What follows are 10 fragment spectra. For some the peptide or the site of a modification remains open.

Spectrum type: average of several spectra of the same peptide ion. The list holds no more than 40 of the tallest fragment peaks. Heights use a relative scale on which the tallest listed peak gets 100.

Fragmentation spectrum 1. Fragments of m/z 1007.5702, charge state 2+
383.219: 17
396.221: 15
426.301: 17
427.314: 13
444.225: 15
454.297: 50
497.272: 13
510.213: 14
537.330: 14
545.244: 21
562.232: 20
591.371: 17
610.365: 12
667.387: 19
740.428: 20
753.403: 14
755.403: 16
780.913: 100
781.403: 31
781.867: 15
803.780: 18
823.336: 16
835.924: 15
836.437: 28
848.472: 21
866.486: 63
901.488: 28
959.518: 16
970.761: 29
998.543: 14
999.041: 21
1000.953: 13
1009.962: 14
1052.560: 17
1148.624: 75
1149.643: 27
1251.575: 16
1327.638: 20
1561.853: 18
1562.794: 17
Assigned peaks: 426.301 is a4, 454.297 is b4, 497.272 is y5, 610.365 is y6, 753.403 is b7, 780.913 is y16(2+), 781.403 is y16(2+) 13C, 835.924 is y17-18(2+), 836.437 is y17-17(2+), 848.472 is b8-18, 866.486 is b8, 901.488 is y18(2+), 998.543 is p-18(2+), 999.041 is p-17(2+), 1148.624 is y12, 1149.643 is y12 13C
Call: VLLQPDSLPALEGALAAAHK
Confidence in the match: strong, 90%
Runners-up: n/a
Modified residues: none | Molecular formula: C91H152N24O27 | Theoretical neutral mass: 2013.1259 Da | Backbone bonds with an ion: 6 of 19

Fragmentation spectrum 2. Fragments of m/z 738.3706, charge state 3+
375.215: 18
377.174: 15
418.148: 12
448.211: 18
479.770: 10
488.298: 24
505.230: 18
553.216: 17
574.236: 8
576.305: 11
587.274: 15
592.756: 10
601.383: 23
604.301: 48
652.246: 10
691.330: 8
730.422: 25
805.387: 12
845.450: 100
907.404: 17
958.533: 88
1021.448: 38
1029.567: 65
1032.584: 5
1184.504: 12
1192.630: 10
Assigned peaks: 375.215 is y3, 377.174 is b3, 418.148 is internal STN[+0.9840]N, 448.211 is b4, 479.770 is y8(2+), 488.298 is y4, 505.230 is b5, 576.305 is a6, 587.274 is b6-17, 601.383 is y5, 604.301 is b6, 691.330 is b7, 730.422 is y6, 805.387 is y14(2+), 845.450 is y7, 907.404 is b9, 958.533 is y8, 1021.448 is b10, 1029.567 is y9, 1184.504 is b11, 1192.630 is y10
Call: VNYAGVSTN[+0.9840]NYALDEILEVK
Confidence in the match: moderate, 80%
Runners-up: VNYAGVSTNN[+0.9840]YALDEILEVK (very weak, 20%)

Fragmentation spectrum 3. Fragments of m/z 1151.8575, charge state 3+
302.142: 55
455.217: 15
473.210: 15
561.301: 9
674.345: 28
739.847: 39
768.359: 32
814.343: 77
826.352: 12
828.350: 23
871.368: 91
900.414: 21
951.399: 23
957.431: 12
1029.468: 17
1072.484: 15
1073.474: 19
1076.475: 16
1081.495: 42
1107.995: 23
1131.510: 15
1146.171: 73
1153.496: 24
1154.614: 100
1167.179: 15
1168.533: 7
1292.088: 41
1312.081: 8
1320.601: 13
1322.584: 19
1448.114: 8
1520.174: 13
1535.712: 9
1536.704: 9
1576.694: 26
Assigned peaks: 302.142 is y2, 473.210 is y4, 674.345 is b6, 739.847 is y14(2+), 768.359 is y15(2+), 814.343 is y7, 871.368 is y8, 900.414 is y17(2+), 1072.484 is y20(2+), 1076.475 is b10, 1081.495 is y10, 1107.995 is y21(2+), 1146.171 is p-17(3+), 1292.088 is b24(2+), 1312.081 is b25-17(2+), 1320.601 is b25(2+), 1535.712 is y15, 1536.704 is y15 13C, 1576.694 is b30(2+)
Call: YSPVLNTDDAYASQETYGPDGKPIGPPM[+15.9949]GNPW
Confidence in the match: strong, 90%
Runners-up: n/a
Modified residues: oxidation on M28 | Molecular formula: C154H221N37O52S | Theoretical neutral mass: 3452.5507 Da | Backbone bonds with an ion: 12 of 31 | From protein: 4-hydroxy-7-methoxy-3-oxo-3,4-dihydro-2H-1,4-benzoxazin-2-yl glucoside beta-D-glucosidase 2, chloroplastic (GLU2, Q41761)

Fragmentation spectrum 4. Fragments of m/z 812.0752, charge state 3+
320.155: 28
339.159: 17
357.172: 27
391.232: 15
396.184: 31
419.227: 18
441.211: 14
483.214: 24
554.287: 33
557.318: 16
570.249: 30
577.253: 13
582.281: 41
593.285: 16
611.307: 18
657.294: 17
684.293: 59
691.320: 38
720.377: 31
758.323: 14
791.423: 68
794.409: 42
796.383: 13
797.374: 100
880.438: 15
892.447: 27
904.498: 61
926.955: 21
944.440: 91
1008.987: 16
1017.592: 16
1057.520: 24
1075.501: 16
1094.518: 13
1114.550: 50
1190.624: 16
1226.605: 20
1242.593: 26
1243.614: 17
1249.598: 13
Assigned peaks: 320.155 is b3, 339.159 is internal LNE-18, 357.172 is internal LNE, 391.232 is a4, 419.227 is b4, 441.211 is y3, 483.214 is internal GYVY, 554.287 is a5, 570.249 is y4, 582.281 is b5, 593.285 is y10(2+), 611.307 is internal PNVNSV, 684.293 is y5, 797.374 is y6, 880.438 is y7-64, 892.447 is b8, 926.955 is y17(2+), 944.440 is y7, 1057.520 is y8, 1075.501 is b10-18, 1114.550 is y9, 1242.593 is y11, 1243.614 is y11 13C, 1249.598 is b12
Call: VGYVYPNVNSVGAGLFLNEM[+15.9949]FK
Confidence in the match: very strong, 99%
Runners-up: n/a
Modified residues: oxidation on M20 | Molecular formula: C113H168N26O32S | Theoretical neutral mass: 2433.2039 Da | Backbone bonds with an ion: 13 of 21

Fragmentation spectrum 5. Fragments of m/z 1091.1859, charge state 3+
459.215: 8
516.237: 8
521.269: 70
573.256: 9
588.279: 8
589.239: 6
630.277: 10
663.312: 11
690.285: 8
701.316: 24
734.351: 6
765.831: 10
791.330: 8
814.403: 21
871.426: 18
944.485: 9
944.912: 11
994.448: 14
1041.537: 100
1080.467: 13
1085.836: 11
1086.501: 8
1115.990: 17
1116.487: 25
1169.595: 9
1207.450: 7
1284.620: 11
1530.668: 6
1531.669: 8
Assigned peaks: 459.215 is internal PFVD, 516.237 is internal PFVDG, 521.269 is y10(2+), 589.239 is b5, 663.312 is y6, 690.285 is b6, 734.351 is y7, 791.330 is b7, 814.403 is y16(2+), 871.426 is y17(2+), 944.485 is y9, 1041.537 is y10, 1169.595 is y12, 1207.450 is b11, 1284.620 is y13, 1530.668 is b14, 1531.669 is b14 13C
Call: VMC[+57.0215]PTTTGEDDPLINPFVDGAPPLASLAC[+57.0215]GR
Confidence in the match: strong, 90%
Runners-up: n/a
Modified residues: carbamidomethylation on C3 and carbamidomethylation on C29 | Molecular formula: C140H223N37O47S3 | Theoretical neutral mass: 3270.5359 Da | Backbone bonds with an ion: 12 of 30

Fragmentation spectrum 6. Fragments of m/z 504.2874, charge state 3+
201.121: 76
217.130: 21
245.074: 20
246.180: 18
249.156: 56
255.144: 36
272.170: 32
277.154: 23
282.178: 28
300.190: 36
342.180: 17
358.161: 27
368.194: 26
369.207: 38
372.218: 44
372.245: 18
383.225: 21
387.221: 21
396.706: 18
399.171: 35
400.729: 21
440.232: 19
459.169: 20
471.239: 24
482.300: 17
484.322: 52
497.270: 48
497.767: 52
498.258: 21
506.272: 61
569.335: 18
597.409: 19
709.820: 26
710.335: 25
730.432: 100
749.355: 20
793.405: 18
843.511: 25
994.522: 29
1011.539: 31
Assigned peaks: 201.121 is b2, 246.180 is y2, 282.178 is b3-18, 300.190 is b3, 369.207 is b4-18, 372.218 is y7(2+), 387.221 is b4, 400.729 is y8(2+), 482.300 is b5-18, 497.270 is y10-18(2+), 497.767 is y10-17(2+), 498.258 is internal PSELA, 506.272 is y10(2+), 994.522 is y10-17, 1011.539 is y10
Call: TVVSIPNGPSELAVK
Confidence in the match: very strong, 99%
Runners-up: n/a
Modified residues: none | Molecular formula: C67H115N17O22 | Theoretical neutral mass: 1509.8403 Da | Backbone bonds with an ion: 7 of 14

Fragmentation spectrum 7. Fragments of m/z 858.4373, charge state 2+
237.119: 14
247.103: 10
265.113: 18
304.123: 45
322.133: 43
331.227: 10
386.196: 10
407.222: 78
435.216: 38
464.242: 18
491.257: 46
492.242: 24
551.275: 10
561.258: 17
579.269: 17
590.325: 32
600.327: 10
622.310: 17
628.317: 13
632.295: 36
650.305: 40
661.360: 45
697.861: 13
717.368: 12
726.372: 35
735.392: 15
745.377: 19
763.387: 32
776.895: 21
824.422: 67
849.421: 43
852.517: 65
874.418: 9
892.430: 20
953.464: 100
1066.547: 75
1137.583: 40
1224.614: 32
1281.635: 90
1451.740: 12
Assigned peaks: 237.119 is a2, 247.103 is b2-18, 265.113 is b2, 304.123 is b3-18, 322.133 is b3, 331.227 is y3, 407.222 is a4, 435.216 is b4, 464.242 is a5, 491.257 is y4, 492.242 is b5, 551.275 is a6, 561.258 is b6-18, 579.269 is b6, 590.325 is y5, 622.310 is a7, 632.295 is b7-18, 650.305 is b7, 661.360 is y6, 697.861 is y13(2+), 717.368 is y14-18(2+), 726.372 is y14(2+), 735.392 is a8, 745.377 is b8-18, 763.387 is b8, 776.895 is y15(2+), 824.422 is y7, 849.421 is p-18(2+), 874.418 is b9-18, 892.430 is b9, 953.464 is y8, 1066.547 is y9, 1137.583 is y10, 1224.614 is y11, 1281.635 is y12, 1451.740 is y14
Call: YTGIGSAIEYAVC[+57.0215]ALK
Confidence in the match: very strong, 99%
Runners-up: n/a
Modified residues: carbamidomethylation on C13 | Molecular formula: C77H122N18O24S | Theoretical neutral mass: 1714.8600 Da | Backbone bonds with an ion: 13 of 15

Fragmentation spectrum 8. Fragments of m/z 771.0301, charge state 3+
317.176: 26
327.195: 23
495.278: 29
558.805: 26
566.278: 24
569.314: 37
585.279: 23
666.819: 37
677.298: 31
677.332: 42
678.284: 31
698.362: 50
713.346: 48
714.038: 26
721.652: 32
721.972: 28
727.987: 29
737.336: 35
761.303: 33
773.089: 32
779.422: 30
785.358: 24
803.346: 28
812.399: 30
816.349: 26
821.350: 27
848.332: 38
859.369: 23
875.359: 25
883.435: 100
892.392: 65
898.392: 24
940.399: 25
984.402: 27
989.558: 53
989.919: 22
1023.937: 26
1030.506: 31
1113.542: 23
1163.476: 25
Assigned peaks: 317.176 is y3, 327.195 is b3, 569.314 is b5, 698.362 is b6, 803.346 is y7-18, 812.399 is b8, 821.350 is y7, 875.359 is y8-17, 883.435 is b9, 892.392 is y8, 1030.506 is b10, 1113.542 is b11-18, 1163.476 is y11-17
Call: VINLEEGGAFTNSSAEDM[+15.9949]LNAL
Confidence in the match: strong, 90%
Runners-up: n/a
Modified residues: oxidation on M18 | Molecular formula: C97H155N25O38S | Theoretical neutral mass: 2310.0686 Da | Backbone bonds with an ion: 9 of 21

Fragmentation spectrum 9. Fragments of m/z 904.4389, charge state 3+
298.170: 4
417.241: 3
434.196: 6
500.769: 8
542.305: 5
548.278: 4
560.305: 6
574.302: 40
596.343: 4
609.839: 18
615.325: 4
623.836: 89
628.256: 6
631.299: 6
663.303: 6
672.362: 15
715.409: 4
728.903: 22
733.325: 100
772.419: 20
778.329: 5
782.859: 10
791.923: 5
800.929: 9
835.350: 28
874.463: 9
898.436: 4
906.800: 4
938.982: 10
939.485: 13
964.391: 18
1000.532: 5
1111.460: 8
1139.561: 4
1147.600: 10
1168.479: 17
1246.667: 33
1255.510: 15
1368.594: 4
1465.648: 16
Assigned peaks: 298.170 is internal PIS, 417.241 is y3, 434.196 is b4, 500.769 is b9(2+), 548.278 is y4, 574.302 is b10(2+), 615.325 is b11-17(2+), 623.836 is b11(2+), 628.256 is y11(2+), 631.299 is internal PISGFE, 663.303 is y5, 672.362 is b12(2+), 728.903 is b13(2+), 733.325 is y13(2+), 772.419 is b14(2+), 778.329 is y6, 782.859 is y14(2+), 791.923 is b15-18(2+), 800.929 is b15(2+), 835.350 is y7, 874.463 is b16(2+), 898.436 is p-18(3+), 938.982 is b17(2+), 939.485 is y17-18(2+), 964.391 is y8, 1000.532 is b9, 1111.460 is y9, 1139.561 is y20(2+), 1147.600 is b10, 1168.479 is y10, 1246.667 is b11, 1255.510 is y11, 1368.594 is y12, 1465.648 is y13
Call: VGYNPDK[+42.0106]IAFVPISGFEGDN[+0.9840]MIER
Confidence in the match: strong, 90%
Runners-up: [+42.0106]-VGYNPDKIAFVPISGFEGDN[+0.9840]MIER (very weak, 5%)
Modified residues: acetylation on K7 and deamidation on N20 | Molecular formula: C122H183N29O39S | Theoretical neutral mass: 2710.2949 Da | Backbone bonds with an ion: 14 of 23

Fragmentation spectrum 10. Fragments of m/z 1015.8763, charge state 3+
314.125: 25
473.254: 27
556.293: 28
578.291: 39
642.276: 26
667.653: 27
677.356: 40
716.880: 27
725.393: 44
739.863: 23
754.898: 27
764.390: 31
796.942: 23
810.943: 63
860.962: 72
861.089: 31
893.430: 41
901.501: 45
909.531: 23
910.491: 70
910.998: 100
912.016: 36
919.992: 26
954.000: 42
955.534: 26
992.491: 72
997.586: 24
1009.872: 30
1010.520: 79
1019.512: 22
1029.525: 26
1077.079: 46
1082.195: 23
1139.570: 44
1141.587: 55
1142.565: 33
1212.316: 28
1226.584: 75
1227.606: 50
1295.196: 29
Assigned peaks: 556.293 is b5, 578.291 is y5, 677.356 is y6, 716.880 is b13-17(2+), 725.393 is b13(2+), 764.390 is y7, 860.962 is b16(2+), 893.430 is y8, 901.501 is b17-18(2+), 909.531 is b8, 910.491 is b17(2+), 910.998 is b17(2+) 13C, 954.000 is b18(2+), 992.491 is y9, 1009.872 is p-18(3+), 1077.079 is b20(2+), 1139.570 is y10, 1141.587 is b21(2+), 1226.584 is y11, 1227.606 is y11 13C, 1295.196 is y24(2+)
Call: VDLEVKPKPDNTIGLTVSFVESVW[+15.9949]SAAK
Confidence in the match: strong, 90%
Runners-up: n/a
Modified residues: oxidation on W24 | Molecular formula: C138H221N33O44 | Theoretical neutral mass: 3044.6070 Da | Backbone bonds with an ion: 12 of 27

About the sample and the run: The sample was sourced from Zea mays. Fragmentation used: CID.